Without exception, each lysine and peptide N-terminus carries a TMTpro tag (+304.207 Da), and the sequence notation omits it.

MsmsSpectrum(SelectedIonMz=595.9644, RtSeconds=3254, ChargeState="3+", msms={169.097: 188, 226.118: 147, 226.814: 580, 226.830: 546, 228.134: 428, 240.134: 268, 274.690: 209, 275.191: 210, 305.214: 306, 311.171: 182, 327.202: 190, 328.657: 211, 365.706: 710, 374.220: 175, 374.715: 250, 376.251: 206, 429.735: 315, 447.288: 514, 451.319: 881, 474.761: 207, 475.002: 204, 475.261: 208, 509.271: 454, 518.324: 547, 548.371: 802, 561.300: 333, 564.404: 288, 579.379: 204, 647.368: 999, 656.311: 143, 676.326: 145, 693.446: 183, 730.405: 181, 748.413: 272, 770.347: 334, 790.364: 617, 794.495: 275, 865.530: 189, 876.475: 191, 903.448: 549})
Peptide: M(ox)GM(ox)NIINDDITGR (secure)
Modifications: oxidation on M1 and oxidation on M3 | Precursor error: -0.4 ppm | Share of listed intensity explained: 21% | Backbone bonds with an ion: 7 of 12 | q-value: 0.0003 | Residues the ladder does not order: M1-G2, D9-R13
Peak identities: 561.300 y5, 676.326 y6, 790.364 y7, 903.448 y8, 509.271 b2, 656.311 b3, 770.347 b4, 305.214 intact tag
Likely also present: AAAETQAATAASVAPAAAPK (4+), giving 447.288 b2, 451.319 y1, 518.324 b3, 548.371 y2, 647.368 b4, 748.413 b5, 876.475 b6

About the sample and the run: Digestion enzyme: trypsin. The instrument used was Orbitrap Fusion Lumos.